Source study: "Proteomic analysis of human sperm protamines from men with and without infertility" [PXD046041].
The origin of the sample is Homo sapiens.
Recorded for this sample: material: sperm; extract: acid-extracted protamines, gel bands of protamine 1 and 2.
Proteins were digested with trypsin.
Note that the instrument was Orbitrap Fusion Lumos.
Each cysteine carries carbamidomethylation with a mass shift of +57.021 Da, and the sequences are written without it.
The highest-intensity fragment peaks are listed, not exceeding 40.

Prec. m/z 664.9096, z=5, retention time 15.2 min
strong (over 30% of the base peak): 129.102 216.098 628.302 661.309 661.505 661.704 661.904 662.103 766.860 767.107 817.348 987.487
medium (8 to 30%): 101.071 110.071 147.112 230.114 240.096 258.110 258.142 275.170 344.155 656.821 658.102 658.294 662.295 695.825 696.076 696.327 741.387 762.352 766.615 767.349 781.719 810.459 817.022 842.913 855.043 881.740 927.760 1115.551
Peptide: QEPWHGEN(+0.98)AKGESGQSTNREQDLLSHEQK (prob. 40%); else QEPWHGENAKGESGQ(+0.98)STNREQDLLSHEQK (prob. 30%)
Positional isomers that this scan does not fully resolve.
Precursor neutral mass: 3319.512 Da
Interpreted peaks (first sequence): a1 = 101.071; imm(H) = 110.071; y1-H2O = 129.102; y1 = 147.112; a2 = 230.114; b2-H2O = 240.096; b2 = 258.110; y2-NH3 = 258.142; y2 = 275.170; y5 = 628.302; parent-H2O(5+) = 661.309; parent-NH3(5+) = 661.505; parent-NH3(5+)+i = 661.704; parent-NH3(5+)+2i = 661.904; parent-NH3(5+)+3i = 662.103; y6 = 741.387; y14(2+) = 842.913; y24(3+) = 881.740